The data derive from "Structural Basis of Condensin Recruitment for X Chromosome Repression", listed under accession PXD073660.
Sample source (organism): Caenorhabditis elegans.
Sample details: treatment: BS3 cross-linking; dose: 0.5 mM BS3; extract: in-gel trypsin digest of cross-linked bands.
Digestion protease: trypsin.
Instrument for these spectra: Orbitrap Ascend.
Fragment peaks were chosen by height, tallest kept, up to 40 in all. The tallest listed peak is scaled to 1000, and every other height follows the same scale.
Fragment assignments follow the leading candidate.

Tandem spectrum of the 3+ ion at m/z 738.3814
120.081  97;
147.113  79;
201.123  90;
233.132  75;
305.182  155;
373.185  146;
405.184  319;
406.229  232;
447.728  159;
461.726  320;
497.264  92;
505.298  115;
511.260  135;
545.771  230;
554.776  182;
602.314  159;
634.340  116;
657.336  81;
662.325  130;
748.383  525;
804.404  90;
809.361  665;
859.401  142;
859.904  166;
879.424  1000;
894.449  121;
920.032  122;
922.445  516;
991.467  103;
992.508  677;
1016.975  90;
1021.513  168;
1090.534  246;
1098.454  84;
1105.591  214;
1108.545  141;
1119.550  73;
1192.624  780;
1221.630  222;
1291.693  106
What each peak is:
147.113 → y1
201.123 → y2-17
305.182 → y3
405.184 → b7(2+)
406.229 → y4
461.726 → b8(2+)
505.298 → y5
511.260 → b9(2+)
545.771 → b10-18(2+)
554.776 → b10(2+)
602.314 → b11-18(2+)
634.340 → y6
662.325 → b6
748.383 → y7
809.361 → b7
879.424 → y8
894.449 → a8
922.445 → b8
992.508 → y9
1021.513 → b9
1090.534 → b10-18
1105.591 → y10
1108.545 → b10
1192.624 → y11
1221.630 → b11
1291.693 → y12
Peptide: GVRDYAM(ox)IVSLLMNEVTSAK, almost certain
PTMs: oxidation on M7; Monoisotopic mass: 2212.1232 Da; Precursor error: -0.4 ppm; Matched intensity: 83%; Bond coverage: 13 of 19; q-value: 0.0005; Source protein: Chromosome condensation protein dpy-27 (dpy-27, P48996); Protein's organism: Caenorhabditis elegans; Order not fixed by the main ion series: G1-A6, S18-A19
Looks chimeric with: QPNFAVFLSDIVVNAHVSGEC(cam)ETM(ox)LR [z=4] - b6 657.336, b7 804.404, y9 1098.454, b10 1119.550